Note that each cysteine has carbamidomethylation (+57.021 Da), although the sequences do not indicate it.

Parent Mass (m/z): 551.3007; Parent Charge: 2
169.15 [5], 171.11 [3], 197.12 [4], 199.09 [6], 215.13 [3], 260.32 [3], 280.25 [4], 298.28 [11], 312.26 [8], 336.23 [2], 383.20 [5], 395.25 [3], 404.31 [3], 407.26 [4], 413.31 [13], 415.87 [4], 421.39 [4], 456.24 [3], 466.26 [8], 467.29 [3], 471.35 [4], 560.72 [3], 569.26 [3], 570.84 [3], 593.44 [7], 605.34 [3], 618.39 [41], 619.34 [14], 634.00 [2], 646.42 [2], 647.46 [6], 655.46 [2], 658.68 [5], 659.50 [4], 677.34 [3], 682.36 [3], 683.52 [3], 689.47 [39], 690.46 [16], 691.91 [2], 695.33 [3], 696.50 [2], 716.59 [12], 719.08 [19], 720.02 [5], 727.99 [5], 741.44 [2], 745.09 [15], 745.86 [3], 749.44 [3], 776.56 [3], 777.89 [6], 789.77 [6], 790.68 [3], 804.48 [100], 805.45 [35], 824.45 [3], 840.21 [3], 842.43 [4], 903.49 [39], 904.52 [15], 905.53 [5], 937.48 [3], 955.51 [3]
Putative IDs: {"TPVDAPNFLK": "99%"}
Error: +0.2 ppm | Explained intensity: 67% | Bonds covered: 7 of 9 | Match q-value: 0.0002 | Order not fixed by the main ion series: T1-P2, P6-N7
Peak identities:
  260.32 y2+
  407.26 y3+
  618.39 y5+
  689.47 y6+
  804.48 y7+
  903.49 y8+
  199.09 b2+
  298.28 b3+
  413.31 b4+
  695.33 b7+
  842.43 b8+
  955.51 b9+
  280.25 b3-H2O+
  395.25 b4-H2O+
  466.26 b5-H2O+
  677.34 b7-H2O+
  824.45 b8-H2O+
  937.48 b9-H2O+
  171.11 a2+
  467.29 b5-H2O+ 13C
  619.34 y5+ 13C
  690.46 y6+ 13C
  805.45 y7+ 13C
  904.52 y8+ 13C

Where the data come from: Digested with trypsin. Fragmented using CID. Fragments were measured at unit resolution, so match them within 0.5 m/z.